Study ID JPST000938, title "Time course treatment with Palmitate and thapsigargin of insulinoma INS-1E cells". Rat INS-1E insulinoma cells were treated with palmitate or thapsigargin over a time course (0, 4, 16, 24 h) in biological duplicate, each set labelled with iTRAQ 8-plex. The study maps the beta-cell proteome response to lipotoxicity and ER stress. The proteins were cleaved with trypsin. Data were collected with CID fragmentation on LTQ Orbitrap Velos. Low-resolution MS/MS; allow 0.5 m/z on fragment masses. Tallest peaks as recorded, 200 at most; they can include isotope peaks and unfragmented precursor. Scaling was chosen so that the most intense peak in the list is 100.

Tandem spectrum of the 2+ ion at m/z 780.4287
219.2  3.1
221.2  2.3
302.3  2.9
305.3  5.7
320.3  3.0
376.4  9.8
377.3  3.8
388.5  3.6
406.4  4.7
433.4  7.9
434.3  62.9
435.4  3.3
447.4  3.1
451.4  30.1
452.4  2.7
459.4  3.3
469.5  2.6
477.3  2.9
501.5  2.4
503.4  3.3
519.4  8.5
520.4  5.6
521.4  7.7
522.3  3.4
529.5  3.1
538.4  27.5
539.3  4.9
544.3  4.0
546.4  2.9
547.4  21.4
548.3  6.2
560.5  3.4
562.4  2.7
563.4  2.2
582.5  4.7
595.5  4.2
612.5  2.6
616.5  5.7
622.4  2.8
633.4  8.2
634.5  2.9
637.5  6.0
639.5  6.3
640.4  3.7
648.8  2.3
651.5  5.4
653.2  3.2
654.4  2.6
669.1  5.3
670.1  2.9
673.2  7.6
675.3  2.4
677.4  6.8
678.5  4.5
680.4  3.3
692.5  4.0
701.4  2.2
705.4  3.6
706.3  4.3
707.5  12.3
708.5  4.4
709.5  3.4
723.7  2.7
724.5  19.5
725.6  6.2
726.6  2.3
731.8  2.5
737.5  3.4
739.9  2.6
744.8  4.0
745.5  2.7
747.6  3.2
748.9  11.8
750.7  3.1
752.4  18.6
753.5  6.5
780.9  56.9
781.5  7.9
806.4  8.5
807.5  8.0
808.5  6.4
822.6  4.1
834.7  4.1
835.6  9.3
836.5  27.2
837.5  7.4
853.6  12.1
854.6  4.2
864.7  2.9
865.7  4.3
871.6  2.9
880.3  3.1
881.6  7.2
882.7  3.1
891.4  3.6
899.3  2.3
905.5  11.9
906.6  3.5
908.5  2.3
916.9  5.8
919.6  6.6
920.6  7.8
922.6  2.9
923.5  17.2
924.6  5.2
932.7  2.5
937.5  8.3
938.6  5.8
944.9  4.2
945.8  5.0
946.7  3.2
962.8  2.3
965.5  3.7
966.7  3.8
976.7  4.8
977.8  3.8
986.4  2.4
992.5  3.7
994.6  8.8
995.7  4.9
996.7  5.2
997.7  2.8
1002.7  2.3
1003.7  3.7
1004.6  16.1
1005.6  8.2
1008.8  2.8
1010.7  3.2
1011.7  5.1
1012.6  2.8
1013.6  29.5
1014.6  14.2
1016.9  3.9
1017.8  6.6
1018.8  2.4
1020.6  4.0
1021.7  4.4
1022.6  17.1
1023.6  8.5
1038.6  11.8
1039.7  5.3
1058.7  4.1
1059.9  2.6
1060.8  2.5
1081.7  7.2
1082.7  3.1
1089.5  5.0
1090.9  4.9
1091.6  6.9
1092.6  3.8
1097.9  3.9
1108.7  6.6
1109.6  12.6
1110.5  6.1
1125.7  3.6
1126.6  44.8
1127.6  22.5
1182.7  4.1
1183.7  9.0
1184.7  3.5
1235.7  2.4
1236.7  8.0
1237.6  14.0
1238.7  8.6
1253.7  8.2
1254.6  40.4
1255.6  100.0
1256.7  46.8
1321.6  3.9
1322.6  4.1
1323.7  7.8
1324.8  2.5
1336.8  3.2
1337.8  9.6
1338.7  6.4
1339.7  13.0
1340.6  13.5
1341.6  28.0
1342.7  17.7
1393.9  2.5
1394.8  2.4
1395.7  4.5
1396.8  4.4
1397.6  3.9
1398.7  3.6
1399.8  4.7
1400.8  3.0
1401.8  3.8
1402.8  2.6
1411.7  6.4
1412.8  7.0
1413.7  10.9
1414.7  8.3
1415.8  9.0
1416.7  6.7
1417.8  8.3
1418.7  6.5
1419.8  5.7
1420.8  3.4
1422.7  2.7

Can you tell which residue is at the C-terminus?
Lysine (K).

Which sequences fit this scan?
(+304.21)-EIC(+57.02)ESVSK(+304.21) - 99%

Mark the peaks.
433.4	y1-H2O
434.3	b1
435.4	b1 isotope
451.4	y1
452.4	y1 isotope
519.4	a2
521.4	y2-NH3
522.3	y2-NH3 isotope
538.4	y2
539.3	y2 isotope
547.4	b2
548.3	b2 isotope
637.5	y3
707.5	b3
708.5	b3 isotope
724.5	y4
725.6	y4 isotope
835.6	y5-H2O
836.5	b4
837.5	b4 isotope
853.6	y5
854.6	y5 isotope
905.5	b5-H2O
906.6	b5-H2O isotope
923.5	b5
924.6	b5 isotope
994.6	a6
1004.6	b6-H2O
1005.6	b6-H2O isotope
1013.6	y6
1014.6	y6 isotope
1022.6	b6
1023.6	b6 isotope
1091.6	b7-H2O
1092.6	b7-H2O isotope
1108.7	y7-H2O
1109.6	b7
1110.5	b7 isotope
1126.6	y7
1127.6	y7 isotope